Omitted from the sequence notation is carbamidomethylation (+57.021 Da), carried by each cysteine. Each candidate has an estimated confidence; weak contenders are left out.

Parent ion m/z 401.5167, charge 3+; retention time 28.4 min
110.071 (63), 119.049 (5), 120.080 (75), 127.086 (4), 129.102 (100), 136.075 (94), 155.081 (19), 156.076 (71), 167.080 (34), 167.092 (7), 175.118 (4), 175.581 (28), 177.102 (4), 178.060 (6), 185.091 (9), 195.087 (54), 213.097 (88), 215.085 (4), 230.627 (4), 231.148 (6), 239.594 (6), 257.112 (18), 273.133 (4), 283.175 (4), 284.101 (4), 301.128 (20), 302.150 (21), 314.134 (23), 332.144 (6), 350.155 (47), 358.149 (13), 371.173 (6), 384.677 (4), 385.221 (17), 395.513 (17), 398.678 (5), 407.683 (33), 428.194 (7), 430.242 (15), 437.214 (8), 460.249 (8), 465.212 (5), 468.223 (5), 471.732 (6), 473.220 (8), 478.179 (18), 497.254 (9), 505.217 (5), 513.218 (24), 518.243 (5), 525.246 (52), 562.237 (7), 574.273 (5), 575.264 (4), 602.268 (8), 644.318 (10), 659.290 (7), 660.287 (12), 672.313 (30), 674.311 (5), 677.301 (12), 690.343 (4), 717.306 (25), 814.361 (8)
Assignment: EMKPGFYHGH
Match confidence: confident, 99%
Modified residues: none | Mass error: -4.6 ppm | Cleavages seen: 8 of 9 | Protein: Heparan sulfate 2-O-sulfotransferase 1 (HS2ST1, Q7LGA3) | Protein positions: 133-142 | Taxon: Homo sapiens | Observed mass: 1201.528 Da
Explained peaks:
110.071	immonium H
120.080	immonium F
127.086	int. PG-CO
136.075	immonium Y
155.081	int. PG
156.076	y(1)
175.581	y(3)(2+)
195.087	y(2)-H2O
213.097	y(2)
257.112	y(4)(2+)
273.133	int. YH-CO
283.175	int. KPG
301.128	int. YH
302.150	int. PGF
332.144	y(3)-H2O
350.155	y(3)
358.149	int. YHG
371.173	b(3)-H2O
395.513	p-H2O(3+)
407.683	y(7)(2+)
430.242	int. KPGF
465.212	int. PGFY
468.223	b(4)-H2O
471.732	y(8)(2+)
505.217	int. GFYH
513.218	y(4)
525.246	b(5)-H2O
602.268	int. PGFYH
659.290	int. PGFYHG
660.287	y(5)
672.313	b(6)-H2O
717.306	y(6)
814.361	y(7)

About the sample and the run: Biological source: Homo sapiens. The data were collected using HCD fragmentation.